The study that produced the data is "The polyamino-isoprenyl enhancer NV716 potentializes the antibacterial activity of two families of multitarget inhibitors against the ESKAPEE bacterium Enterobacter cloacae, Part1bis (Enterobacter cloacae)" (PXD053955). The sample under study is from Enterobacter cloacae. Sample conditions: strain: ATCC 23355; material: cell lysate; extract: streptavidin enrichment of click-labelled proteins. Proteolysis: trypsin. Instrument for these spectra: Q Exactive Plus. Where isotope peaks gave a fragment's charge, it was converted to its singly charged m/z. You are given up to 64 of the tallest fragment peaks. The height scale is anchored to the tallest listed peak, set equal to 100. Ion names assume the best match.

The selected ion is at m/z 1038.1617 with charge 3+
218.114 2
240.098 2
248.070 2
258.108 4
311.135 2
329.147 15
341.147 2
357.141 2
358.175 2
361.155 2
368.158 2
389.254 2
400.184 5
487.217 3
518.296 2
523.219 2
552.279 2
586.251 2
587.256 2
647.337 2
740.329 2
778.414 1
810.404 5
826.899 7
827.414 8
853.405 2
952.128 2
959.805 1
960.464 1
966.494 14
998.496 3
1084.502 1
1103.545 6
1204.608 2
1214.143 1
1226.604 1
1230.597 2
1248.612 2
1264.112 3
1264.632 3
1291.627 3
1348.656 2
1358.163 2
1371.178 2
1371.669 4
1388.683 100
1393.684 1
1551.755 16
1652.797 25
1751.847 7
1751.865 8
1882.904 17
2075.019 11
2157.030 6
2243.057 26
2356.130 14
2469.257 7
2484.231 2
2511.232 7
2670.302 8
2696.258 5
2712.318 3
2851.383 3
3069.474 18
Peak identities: 389.254 y3 +TIR, 518.296 y4 +E, 647.337 y5 +E, 810.404 y6 +Y, 966.494 y8 +GV, 1103.545 y9 +H, 552.279 y9++, 1204.608 y10 +T, 1291.627 y11 +S, 1388.683 y12 +P, 1551.755 y13 +Y, 1652.797 y14 +T, 826.899 y14++, 1751.865 y15 +V, 1882.904 y16 +M, 998.496 y17++ +I, 2243.057 y19 +SC(cam), 2356.130 y20 +L, 2484.231 y21 +K, 258.108 b2 +(cam)-AE, 1230.597 b11, 1371.669 y12-NH3, 240.098 b2-H2O, 368.158 b3-H2O, 740.329 b7-NH3, 853.405 b8-NH3, 358.175 a3, 248.070 int. SC(cam), 311.135 int. EQA-H2O, 329.147 int. EQA, 361.155 int. LSC(cam)
Likeliest peptide: (cam)-AEQAGDKLSC(cam)IMVTYPSTHGVYEETIR, 50% or AEQAGD(cam)KLSC(cam)IMVTYPSTHGVYEETIR, 10% or AEQAGDK(cam)LSC(cam)IMVTYPSTHGVYEETIR, 10% or another sequence or form, 30%